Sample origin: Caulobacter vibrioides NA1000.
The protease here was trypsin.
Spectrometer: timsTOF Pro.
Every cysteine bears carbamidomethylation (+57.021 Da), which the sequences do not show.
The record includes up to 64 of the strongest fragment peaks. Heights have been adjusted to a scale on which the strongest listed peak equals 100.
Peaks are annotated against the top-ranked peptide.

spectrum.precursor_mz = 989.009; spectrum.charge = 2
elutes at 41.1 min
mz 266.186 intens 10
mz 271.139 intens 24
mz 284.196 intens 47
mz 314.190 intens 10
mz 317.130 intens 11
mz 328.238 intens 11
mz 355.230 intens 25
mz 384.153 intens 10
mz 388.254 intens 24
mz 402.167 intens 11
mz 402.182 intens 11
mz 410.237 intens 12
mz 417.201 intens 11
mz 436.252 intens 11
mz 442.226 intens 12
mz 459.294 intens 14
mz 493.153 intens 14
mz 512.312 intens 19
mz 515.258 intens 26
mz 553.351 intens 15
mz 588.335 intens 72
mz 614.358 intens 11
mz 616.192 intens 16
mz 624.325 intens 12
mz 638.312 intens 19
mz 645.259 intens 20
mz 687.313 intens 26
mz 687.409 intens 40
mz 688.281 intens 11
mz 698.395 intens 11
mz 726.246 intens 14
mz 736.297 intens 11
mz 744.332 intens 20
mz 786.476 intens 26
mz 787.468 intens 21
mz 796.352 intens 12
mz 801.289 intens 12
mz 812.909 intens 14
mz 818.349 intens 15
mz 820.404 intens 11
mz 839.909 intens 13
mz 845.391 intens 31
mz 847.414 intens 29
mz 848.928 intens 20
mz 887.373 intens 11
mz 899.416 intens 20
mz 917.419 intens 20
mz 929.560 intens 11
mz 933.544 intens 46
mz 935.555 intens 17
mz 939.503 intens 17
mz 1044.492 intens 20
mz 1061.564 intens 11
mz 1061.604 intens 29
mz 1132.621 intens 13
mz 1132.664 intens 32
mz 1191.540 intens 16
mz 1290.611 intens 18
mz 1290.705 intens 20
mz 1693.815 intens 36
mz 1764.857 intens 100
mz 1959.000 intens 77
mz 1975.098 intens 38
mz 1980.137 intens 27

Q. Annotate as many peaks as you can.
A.
b3-H2O 266.186
b3 284.196
b4 355.230
y3 388.254
internal EALQ 442.226
y4 459.294
b5 515.258
y5 588.335
b7 687.313
y6 687.409
b8 744.332
y7 786.476
b9 845.391
y17++ 847.414
y8 933.544
b12 1044.492
y10 1061.604
y11 1132.621
b13 1191.540
b14 1290.611
y13 1290.705
y17 1693.815
y18 1764.857

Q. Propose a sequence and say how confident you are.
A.
#1 VIAACGN(+0.98)GTAGAFVVEALQK, 98%

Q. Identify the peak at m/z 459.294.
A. m/z 459.294 corresponds to y4, i.e. the last 4 residues (ALQK), charge 1+.

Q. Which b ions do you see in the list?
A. b3, b4, b5, b7, b8, b9, b12, b13 and b14.

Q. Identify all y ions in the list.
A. y3, y4, y5, y6, y7, y8, y10, y11, y13, y17 and y18.